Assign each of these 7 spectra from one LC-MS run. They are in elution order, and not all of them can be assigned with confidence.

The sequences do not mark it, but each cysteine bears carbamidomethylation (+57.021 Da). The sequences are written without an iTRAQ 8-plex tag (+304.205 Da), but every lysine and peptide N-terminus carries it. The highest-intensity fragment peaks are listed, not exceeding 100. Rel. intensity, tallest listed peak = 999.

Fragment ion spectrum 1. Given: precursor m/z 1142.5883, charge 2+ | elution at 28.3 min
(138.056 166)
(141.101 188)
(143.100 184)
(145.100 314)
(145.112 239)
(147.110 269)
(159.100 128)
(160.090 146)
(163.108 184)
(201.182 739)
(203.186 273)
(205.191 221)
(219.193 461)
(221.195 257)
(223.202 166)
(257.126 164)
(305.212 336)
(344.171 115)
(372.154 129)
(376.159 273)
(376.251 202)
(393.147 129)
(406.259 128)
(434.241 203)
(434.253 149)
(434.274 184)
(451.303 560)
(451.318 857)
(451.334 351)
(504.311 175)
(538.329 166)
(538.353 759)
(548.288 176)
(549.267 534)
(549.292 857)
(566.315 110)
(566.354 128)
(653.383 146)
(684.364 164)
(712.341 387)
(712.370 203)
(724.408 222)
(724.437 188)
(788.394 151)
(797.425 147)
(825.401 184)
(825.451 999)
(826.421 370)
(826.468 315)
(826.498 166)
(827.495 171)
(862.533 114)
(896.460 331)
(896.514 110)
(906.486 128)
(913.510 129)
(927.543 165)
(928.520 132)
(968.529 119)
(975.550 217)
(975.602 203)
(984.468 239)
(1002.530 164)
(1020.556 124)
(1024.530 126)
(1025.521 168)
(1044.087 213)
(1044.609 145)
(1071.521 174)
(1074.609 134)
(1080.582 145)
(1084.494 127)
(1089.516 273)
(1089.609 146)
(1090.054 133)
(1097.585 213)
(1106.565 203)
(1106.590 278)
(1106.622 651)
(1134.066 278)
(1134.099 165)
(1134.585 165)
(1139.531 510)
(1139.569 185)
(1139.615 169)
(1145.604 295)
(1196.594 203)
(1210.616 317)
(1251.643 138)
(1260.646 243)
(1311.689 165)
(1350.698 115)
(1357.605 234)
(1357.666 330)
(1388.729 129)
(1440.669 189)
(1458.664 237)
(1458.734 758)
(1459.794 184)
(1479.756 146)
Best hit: EDYLAQN[+0.9840]AFTPYDK, 0.98
Mods: deamidation on N7
From protein: V-type proton ATPase catalytic subunit A (Ahy_A04g021649, A0A445DLJ6)
Precursor neutral mass: 2283.162 Da
Fragment assignments: 451.318 is y1 | 566.354 is y2 | 826.468 is y4 | 1145.604 is y7 | 1260.646 is y8 | 434.253 is b1 | 549.292 is b2 | 712.341 is b3 | 896.460 is b5 | 1024.530 is b6 | 1139.569 is b7 | 1357.666 is b9 | 1458.734 is b10 | 712.370 is y3-NH3 | 1440.669 is b10-H2O | 406.259 is a1 | 1134.066 is precursor-NH3²⁺ | 305.212 is whole tag

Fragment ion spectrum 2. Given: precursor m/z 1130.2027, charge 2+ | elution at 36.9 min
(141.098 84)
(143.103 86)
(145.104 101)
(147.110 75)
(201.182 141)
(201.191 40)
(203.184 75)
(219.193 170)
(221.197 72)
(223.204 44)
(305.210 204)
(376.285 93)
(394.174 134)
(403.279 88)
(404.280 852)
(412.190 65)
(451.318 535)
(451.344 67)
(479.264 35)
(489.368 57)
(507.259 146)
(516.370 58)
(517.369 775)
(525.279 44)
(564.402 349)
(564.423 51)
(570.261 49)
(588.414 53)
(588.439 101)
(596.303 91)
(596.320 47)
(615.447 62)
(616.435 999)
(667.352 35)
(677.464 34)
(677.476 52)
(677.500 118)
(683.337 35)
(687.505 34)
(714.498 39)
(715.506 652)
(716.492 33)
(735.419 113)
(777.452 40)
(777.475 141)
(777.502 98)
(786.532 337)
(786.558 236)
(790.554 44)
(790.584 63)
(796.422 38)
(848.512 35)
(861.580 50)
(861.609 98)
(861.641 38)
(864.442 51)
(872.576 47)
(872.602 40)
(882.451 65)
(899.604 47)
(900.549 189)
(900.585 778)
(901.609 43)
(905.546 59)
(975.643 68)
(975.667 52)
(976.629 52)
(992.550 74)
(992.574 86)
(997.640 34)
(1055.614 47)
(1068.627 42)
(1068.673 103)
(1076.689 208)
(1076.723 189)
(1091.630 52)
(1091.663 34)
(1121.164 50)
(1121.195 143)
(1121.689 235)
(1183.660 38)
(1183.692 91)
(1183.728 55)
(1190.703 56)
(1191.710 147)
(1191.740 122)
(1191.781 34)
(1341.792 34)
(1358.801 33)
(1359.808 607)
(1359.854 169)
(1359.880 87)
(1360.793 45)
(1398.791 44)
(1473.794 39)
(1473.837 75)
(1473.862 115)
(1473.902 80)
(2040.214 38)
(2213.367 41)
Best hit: VLVVANPAN[+0.9840]TNALILK, 0.98
Mods: deamidation on N9
Precursor neutral mass: 2258.391 Da
Fragment assignments: 451.318 is y1 | 564.402 is y2 | 677.476 is y3 | 790.584 is y4 | 861.609 is y5 | 975.643 is y6 | 1076.689 is y7 | 1191.710 is y8 | 1359.808 is y10 | 1473.862 is y11 | 404.280 is b1 | 517.369 is b2 | 616.435 is b3 | 715.506 is b4 | 786.532 is b5 | 900.585 is b6 | 997.640 is b7 | 1068.673 is b8 | 1183.692 is b9 | 1398.791 is b11 | 1341.792 is y10-H2O | 376.285 is a1 | 489.368 is a2 | 588.439 is a3 | 687.505 is a4 | 1121.195 is precursor-H2O²⁺ | 1121.689 is precursor-NH3²⁺

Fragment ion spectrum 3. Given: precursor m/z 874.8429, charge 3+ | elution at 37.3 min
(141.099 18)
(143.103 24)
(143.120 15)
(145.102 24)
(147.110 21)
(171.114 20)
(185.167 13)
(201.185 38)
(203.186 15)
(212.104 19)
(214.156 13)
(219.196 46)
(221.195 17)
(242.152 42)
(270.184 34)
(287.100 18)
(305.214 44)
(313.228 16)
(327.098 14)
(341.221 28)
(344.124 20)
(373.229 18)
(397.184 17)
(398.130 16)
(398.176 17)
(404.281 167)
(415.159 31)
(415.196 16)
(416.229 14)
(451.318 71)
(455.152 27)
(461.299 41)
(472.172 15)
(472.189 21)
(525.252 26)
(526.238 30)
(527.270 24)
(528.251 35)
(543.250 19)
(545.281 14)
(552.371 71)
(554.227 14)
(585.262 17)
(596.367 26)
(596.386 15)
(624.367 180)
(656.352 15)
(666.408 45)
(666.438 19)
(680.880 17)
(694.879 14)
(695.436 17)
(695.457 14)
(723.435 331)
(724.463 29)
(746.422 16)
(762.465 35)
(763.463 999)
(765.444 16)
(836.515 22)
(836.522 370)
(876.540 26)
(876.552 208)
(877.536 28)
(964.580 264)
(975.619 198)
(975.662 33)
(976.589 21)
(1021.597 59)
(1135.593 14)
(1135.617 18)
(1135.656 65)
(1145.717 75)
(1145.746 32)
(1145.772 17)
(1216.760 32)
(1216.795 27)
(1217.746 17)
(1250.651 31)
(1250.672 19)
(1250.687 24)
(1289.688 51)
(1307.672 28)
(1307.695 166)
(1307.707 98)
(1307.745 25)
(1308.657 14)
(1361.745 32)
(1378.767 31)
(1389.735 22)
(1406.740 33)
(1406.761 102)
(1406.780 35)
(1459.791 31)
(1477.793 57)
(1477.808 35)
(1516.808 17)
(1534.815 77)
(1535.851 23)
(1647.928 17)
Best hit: VGYVIQGNN[+0.9840]GVAGIVLPNTK, 0.98
Mods: deamidation on N9
From protein: Cupin type-1 domain-containing protein (Ahy_A03g010686, A0A445DN63)
Precursor neutral mass: 2621.507 Da
Fragment assignments: 451.318 is y1 | 552.371 is y2 | 666.408 is y3 | 763.463 is y4 | 876.540 is y5 | 975.619 is y6 | 1145.717 is y8 | 1216.760 is y9 | 404.281 is b1 | 461.299 is b2 | 624.367 is b3 | 723.435 is b4 | 836.515 is b5 | 964.580 is b6 | 1021.597 is b7 | 1135.656 is b8 | 1250.672 is b9 | 1307.695 is b10 | 1406.761 is b11 | 1477.793 is b12 | 1534.815 is b13 | 1647.928 is b14 | 373.229 is y4-H2O²⁺ | 1289.688 is b10-H2O | 1389.735 is b11-NH3 | 1459.791 is b12-H2O | 1516.808 is b13-H2O | 596.367 is a3 | 695.436 is a4 | 1378.767 is a11 | 171.114 is VA internal | 212.104 is PN internal | 214.156 is IQ-CO internal | 242.152 is IQ internal | 287.100 is GNN[+0.9840] internal | 341.221 is VIQ internal | 415.159 is QGNN[+0.9840] internal | 305.214 is whole tag | 877.536 is y5+i

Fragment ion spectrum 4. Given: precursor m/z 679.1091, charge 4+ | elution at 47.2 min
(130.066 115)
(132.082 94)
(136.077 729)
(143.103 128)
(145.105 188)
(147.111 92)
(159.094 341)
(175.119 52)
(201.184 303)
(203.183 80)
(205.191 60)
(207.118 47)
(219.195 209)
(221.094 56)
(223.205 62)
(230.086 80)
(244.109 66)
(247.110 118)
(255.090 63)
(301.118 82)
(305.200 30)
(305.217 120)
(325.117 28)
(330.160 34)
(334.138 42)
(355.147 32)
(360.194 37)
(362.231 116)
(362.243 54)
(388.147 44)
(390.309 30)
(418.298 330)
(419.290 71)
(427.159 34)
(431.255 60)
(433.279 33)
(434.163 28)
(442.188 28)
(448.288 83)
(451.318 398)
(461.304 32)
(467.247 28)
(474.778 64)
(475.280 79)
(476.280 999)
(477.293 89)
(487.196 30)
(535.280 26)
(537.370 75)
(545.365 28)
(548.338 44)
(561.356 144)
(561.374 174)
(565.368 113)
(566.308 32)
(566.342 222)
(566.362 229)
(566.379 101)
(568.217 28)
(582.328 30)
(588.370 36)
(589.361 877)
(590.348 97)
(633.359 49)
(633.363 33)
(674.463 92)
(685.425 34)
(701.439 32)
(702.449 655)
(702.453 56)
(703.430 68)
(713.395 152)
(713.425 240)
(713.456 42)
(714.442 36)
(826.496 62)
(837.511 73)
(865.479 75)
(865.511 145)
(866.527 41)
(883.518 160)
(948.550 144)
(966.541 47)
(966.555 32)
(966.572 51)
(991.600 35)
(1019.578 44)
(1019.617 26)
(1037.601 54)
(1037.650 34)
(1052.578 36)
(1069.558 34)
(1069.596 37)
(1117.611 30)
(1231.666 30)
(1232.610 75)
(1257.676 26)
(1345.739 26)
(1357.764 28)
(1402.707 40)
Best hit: GNLLYTAYGSN[+0.9840]GQWGLFDK, 0.80; GNLLYTAYGSNGQWGLFDK via the M+1 peak, 0.05
Precursor neutral mass: 2712.407 Da
Fragment assignments for the first candidate: 451.318 is y1 | 566.342 is y2 | 713.425 is y3 | 826.496 is y4 | 883.518 is y5 | 1069.596 is y6 | 362.231 is b1 | 476.280 is b2 | 589.361 is b3 | 702.449 is b4 | 865.511 is b5 | 966.555 is b6 | 1037.601 is b7 | 1257.676 is b9 | 548.338 is y2-H2O | 1052.578 is y6-NH3 | 685.425 is b4-NH3 | 948.550 is b6-H2O | 1019.578 is b7-H2O | 448.288 is a2 | 561.374 is a3 | 837.511 is a5 | 221.094 is YG internal | 244.109 is WG internal | 388.147 is SN[+0.9840]GQ internal | 487.196 is N[+0.9840]GQW internal | 136.077 is immonium Y | 159.094 is immonium W

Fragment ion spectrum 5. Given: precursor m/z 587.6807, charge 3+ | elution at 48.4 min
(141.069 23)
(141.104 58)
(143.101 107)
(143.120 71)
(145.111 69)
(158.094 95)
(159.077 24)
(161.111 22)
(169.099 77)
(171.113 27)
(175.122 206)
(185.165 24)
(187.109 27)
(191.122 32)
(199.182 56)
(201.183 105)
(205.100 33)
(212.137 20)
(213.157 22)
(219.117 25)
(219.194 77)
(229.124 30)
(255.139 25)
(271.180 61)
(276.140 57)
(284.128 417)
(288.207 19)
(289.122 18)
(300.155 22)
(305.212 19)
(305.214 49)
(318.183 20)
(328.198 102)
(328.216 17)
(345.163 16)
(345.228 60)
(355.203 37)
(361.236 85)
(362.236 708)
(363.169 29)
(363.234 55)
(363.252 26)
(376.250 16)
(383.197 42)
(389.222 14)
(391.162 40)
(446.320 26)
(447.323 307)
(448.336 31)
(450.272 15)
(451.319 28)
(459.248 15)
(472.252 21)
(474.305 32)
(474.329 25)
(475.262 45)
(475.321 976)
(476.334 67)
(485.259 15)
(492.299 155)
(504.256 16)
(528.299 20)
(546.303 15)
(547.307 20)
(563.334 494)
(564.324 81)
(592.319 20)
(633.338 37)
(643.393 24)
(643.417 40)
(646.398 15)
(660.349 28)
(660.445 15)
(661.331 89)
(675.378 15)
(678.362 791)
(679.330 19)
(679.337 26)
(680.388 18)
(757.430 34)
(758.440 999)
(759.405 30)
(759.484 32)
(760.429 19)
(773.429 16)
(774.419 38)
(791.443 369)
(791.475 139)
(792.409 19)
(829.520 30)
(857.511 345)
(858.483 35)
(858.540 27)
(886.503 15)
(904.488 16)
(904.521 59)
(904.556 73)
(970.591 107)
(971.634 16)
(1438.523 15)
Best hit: GIPADVLIN[+0.9840]AFGLR, 0.99
Mods: deamidation on N9
From protein: Cupin type-1 domain-containing protein (Ahy_B02g058604, A0A445AEY9)
Precursor neutral mass: 1760.020 Da
Fragment assignments: 175.122 is y1 | 288.207 is y2 | 345.228 is y3 | 492.299 is y4 | 563.334 is y5 | 678.362 is y6 | 791.443 is y7 | 904.521 is y8 | 362.236 is b1 | 475.321 is b2 | 643.417 is b4 | 758.440 is b5 | 857.511 is b6 | 970.591 is b7 | 158.094 is y1-NH3 | 271.180 is y2-NH3 | 328.198 is y3-NH3 | 475.262 is y4-NH3 | 546.303 is y5-NH3 | 661.331 is y6-NH3 | 774.419 is y7-NH3 | 447.323 is a2 | 829.520 is a6 | 141.104 is PA-CO internal | 143.120 is GL-CO internal | 169.099 is PA internal | 171.113 is GL internal | 205.100 is FG internal | 284.128 is PAD internal | 300.155 is IN[+0.9840]A internal | 318.183 is FGL internal | 383.197 is PADV internal | 389.222 is AFGL internal | 391.162 is N[+0.9840]AFG internal | 305.214 is whole tag

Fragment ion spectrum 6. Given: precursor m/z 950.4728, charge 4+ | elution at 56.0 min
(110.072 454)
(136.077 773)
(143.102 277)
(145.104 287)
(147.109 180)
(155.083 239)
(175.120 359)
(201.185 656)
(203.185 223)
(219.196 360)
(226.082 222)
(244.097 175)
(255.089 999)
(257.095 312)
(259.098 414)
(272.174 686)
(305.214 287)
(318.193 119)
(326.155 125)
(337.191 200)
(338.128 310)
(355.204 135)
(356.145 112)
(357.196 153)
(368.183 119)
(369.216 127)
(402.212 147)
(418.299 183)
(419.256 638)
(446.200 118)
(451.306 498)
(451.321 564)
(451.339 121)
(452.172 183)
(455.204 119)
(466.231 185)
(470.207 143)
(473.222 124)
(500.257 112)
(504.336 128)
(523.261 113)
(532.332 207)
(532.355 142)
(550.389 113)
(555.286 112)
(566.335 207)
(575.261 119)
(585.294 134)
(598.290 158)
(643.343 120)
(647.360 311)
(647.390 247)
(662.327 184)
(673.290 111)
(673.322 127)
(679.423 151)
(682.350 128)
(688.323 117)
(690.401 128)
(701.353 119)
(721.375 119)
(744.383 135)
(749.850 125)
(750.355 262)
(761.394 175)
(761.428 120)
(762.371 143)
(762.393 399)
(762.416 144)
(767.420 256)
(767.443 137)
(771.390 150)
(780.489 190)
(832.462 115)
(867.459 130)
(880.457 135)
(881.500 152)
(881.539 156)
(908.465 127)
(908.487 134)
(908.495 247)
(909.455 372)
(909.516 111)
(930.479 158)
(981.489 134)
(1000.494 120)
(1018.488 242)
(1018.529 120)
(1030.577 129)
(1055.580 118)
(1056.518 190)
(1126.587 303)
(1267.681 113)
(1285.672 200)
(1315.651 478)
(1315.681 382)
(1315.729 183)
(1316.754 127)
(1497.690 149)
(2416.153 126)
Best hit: NIDN[+0.9840]FFAENEMLAFSMHVVPGISYSNDK, 0.85
Mods: deamidation on N4
From protein: Catalase (Ahy_A08g037744, A0A445BRP0)
Precursor neutral mass: 3797.862 Da
Fragment assignments: 451.321 is y1 | 566.335 is y2 | 767.420 is y4 | 930.479 is y5 | 419.256 is b1 | 532.332 is b2 | 647.360 is b3 | 762.393 is b4 | 909.455 is b5 | 1056.518 is b6 | 2416.153 is b18 | 1000.494 is y6-NH3 | 500.257 is y6-H2O²⁺ | 867.459 is y13-NH3²⁺ | 744.383 is b4-H2O | 504.336 is a2 | 452.172 is SYSN internal | 455.204 is SMHV internal | 110.072 is immonium H | 136.077 is immonium Y

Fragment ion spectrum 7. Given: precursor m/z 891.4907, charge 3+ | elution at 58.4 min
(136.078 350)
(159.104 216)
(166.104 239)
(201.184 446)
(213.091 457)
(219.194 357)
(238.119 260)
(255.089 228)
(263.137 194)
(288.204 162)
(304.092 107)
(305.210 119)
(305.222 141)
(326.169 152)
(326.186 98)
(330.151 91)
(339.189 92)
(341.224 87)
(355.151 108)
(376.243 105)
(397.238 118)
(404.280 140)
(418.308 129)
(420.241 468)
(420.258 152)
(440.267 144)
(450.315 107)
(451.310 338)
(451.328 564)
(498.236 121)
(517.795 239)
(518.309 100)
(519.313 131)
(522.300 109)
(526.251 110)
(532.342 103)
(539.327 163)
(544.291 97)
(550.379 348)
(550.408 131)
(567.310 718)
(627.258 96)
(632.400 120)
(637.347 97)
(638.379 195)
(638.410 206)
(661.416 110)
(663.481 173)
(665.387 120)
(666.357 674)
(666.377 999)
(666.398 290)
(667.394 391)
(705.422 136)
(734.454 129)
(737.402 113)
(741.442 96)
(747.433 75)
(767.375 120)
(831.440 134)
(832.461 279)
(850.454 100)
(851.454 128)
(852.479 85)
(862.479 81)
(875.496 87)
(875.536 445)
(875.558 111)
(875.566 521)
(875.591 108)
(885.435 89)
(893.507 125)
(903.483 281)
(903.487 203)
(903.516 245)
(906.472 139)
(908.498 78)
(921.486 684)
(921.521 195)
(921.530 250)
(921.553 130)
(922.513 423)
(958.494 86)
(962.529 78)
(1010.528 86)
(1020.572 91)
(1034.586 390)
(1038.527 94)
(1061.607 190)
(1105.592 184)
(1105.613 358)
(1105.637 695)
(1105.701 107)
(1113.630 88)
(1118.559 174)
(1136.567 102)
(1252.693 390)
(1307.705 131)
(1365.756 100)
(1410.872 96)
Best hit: DFVPSALAFLMN[+0.9840]GEPDIVK, 0.75; DFVPSALAFLMNGEPDIVK via the M+1 peak, 0.15
Precursor neutral mass: 2671.450 Da
Fragment assignments for the first candidate: 451.310 is y1 | 550.379 is y2 | 663.481 is y3 | 875.558 is y5 | 1061.607 is y7 | 1307.705 is y9 | 420.241 is b1 | 567.310 is b2 | 666.377 is b3 | 850.454 is b5 | 921.486 is b6 | 1034.586 is b7 | 1105.613 is b8 | 1252.693 is b9 | 1365.756 is b10 | 522.300 is y7-H2O²⁺ | 832.461 is b5-H2O | 903.487 is b6-H2O | 638.379 is a3 | 893.507 is a6 | 326.169 is PDI internal

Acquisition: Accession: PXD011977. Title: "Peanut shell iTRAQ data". Taxonomy: Arachis hypogaea. Recorded for this sample: run type: fraction series; material: shell; extract: high-pH reversed-phase peptide fraction; itraq channels: mixed treatment conditions. The digesting enzyme was trypsin. The measurements were made on TripleTOF 5600.